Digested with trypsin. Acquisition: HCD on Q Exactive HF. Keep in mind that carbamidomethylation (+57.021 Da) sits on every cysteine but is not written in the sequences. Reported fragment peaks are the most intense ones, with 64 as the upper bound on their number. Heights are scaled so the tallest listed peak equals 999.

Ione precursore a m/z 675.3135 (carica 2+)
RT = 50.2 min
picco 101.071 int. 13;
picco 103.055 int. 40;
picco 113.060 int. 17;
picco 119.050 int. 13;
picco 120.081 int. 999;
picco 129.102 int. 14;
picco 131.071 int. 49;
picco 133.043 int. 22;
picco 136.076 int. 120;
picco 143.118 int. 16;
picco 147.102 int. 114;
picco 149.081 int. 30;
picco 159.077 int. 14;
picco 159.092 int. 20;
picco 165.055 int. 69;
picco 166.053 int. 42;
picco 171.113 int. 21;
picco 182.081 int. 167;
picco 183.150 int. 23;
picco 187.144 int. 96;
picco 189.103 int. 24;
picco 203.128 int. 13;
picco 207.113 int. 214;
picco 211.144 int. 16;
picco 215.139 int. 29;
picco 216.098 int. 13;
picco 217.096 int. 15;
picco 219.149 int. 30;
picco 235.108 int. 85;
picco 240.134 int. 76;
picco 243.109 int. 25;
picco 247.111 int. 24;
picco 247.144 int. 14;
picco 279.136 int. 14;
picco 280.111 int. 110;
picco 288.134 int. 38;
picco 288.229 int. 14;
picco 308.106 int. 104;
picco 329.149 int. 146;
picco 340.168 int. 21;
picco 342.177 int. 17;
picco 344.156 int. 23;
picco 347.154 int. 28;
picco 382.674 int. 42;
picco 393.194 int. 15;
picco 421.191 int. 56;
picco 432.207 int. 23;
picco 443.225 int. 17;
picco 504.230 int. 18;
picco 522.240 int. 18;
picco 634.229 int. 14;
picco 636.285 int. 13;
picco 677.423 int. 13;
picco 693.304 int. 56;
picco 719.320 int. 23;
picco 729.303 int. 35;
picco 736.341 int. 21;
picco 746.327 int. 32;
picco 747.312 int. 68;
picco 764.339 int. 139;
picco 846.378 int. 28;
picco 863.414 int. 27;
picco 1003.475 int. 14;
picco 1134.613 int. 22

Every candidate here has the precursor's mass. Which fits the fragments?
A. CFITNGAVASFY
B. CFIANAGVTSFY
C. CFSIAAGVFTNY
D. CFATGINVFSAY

Select A (CFITNGAVASFY). The b and y ions that match come to 9 for A, 4 for B, 2 for C and 4 for D.

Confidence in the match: very high
Fragment matches:
182.081  y1
329.149  y2
308.106  b2
421.191  b3
522.240  b4
636.285  b5
693.304  b6
764.339  b7
863.414  b8
504.230  b4-H2O
746.327  b7-H2O
747.312  b7-NH3
846.378  b8-NH3
1003.475  b10-H2O
133.043  a1
280.111  a2
393.194  a3
736.341  a7
143.118  AV-CO internal
159.077  AS internal
171.113  AV internal
187.144  IT-CO internal
207.113  SF-CO internal
215.139  IT internal
216.098  TN internal
217.096  SF-H2O internal
235.108  SF internal
243.109  NGA internal
342.177  NGAV internal
344.156  TNGA internal
120.081  F immonium
136.076  Y immonium